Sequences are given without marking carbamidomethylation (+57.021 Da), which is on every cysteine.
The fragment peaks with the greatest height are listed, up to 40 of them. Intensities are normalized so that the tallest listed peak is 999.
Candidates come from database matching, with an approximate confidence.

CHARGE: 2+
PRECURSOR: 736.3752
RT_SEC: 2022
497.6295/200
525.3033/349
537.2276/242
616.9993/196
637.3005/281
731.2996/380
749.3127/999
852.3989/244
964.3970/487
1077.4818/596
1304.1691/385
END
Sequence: VVPVLSQPDDGW(diox)K
Posterior probability: 40%
Alternative assignments: nothing close
Neutral mass: 1470.736 Da
Identified fragments:
537.23: y4
749.31: y6
964.40: y8
1077.48: y9
637.30: y11 2+
731.30: y6-H2O
525.30: PVLSQ internal

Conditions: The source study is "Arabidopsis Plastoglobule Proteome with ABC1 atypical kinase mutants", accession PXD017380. The origin of the sample is Arabidopsis thaliana. Sample conditions: strain: Col-0; time: 2.5 weeks growth; medium: soil, 16 hour photoperiod. Peptides were generated by digestion with trypsin. Spectra from Q Exactive.